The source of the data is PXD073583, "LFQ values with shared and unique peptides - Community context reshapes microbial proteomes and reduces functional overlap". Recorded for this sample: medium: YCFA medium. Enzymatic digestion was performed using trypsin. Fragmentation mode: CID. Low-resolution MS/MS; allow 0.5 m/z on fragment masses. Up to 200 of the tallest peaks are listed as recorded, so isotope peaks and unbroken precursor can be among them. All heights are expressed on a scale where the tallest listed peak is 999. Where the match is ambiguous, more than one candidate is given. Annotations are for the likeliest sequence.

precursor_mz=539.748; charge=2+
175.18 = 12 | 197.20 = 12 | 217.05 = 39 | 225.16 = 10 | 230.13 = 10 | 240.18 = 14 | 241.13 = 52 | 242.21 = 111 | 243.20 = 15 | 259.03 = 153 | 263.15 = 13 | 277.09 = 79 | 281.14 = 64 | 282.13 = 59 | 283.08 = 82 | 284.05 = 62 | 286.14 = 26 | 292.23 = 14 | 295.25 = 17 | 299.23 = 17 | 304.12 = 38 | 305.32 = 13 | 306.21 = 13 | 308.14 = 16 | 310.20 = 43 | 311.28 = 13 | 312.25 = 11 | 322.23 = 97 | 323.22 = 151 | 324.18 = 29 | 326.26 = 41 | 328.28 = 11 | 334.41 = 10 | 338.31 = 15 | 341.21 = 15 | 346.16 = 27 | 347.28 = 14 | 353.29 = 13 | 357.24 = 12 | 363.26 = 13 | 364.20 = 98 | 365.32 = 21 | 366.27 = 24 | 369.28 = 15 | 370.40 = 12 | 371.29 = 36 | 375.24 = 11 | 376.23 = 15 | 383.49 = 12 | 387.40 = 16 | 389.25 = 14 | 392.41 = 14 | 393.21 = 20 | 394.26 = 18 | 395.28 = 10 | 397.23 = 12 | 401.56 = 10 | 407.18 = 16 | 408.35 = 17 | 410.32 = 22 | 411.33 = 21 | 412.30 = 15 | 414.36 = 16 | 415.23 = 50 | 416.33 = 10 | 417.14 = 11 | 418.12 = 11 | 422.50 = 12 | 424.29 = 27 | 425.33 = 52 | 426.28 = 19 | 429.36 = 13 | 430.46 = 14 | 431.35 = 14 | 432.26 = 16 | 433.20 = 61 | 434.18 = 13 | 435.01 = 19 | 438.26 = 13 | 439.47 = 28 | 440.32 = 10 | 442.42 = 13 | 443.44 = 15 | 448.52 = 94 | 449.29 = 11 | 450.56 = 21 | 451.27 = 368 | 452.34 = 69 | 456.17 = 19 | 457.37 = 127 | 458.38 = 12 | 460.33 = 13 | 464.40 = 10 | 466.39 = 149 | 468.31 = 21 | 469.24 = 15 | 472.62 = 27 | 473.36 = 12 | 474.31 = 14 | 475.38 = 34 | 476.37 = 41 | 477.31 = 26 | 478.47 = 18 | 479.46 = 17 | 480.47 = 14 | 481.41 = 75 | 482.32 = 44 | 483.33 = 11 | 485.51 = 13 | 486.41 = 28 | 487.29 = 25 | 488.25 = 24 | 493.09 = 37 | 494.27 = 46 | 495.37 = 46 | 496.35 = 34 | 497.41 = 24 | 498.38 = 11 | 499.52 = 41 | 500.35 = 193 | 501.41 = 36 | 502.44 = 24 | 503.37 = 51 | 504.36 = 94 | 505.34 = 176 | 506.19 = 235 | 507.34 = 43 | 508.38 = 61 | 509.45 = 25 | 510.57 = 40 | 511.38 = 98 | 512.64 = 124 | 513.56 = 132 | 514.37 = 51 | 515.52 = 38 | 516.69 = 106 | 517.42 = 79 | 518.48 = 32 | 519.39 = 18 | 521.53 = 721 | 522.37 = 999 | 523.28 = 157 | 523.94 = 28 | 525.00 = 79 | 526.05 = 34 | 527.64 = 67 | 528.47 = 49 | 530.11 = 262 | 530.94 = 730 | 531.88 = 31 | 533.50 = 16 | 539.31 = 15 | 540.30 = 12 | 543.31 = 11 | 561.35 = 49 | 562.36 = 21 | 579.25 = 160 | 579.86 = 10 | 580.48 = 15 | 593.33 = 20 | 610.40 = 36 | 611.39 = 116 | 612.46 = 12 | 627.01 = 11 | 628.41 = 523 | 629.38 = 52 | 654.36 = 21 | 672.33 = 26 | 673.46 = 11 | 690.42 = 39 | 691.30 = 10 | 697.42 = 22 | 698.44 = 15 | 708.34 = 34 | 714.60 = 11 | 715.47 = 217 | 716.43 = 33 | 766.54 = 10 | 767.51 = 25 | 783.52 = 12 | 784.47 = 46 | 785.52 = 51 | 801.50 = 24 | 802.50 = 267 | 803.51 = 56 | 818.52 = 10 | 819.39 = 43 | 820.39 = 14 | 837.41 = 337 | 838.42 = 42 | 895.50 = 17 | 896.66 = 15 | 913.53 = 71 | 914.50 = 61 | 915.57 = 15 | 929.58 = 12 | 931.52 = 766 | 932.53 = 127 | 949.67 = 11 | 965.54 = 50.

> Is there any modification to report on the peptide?
The answer is no.

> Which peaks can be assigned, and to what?
242.21 → b2
277.09 → y2
346.16 → y3-H2O
364.20 → y3
365.32 → y3 13C
371.29 → b3
433.20 → y4-H2O
434.18 → y4-H2O 13C
451.27 → y4
452.34 → y4 13C
466.39 → b8²⁺
500.35 → b4
501.41 → b4 13C
530.94 → precursor-H2O²⁺
579.25 → y5
610.40 → b5-H2O
611.39 → b5-NH3
612.46 → b5-NH3 13C
628.41 → b5
629.38 → b5 13C
697.42 → b6-H2O
708.34 → y6
715.47 → b6
716.43 → b6 13C
784.47 → b7-H2O
785.52 → b7-NH3
802.50 → b7
803.51 → b7 13C
819.39 → y7-H2O
820.39 → y7-H2O 13C
837.41 → y7
838.42 → y7 13C
913.53 → b8-H2O
931.52 → b8
932.53 → b8 13C
965.54 → y8

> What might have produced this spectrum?
LKEEQSSEE (prob. 0.99)

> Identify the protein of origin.
Replication-associated recombination protein A (SAMN02745229_03925, A0A1M6FJV2, Butyrivibrio fibrisolvens), residues 444 to 452.

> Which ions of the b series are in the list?
b2, b3, b4, b5, b6, b7 and b8.

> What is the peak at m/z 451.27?
The ion at m/z 451.27 is y4, corresponding to the last 4 residues (SSEE), charge 1+.

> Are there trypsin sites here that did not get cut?
Cleavage was missed after K2, for a total of 1.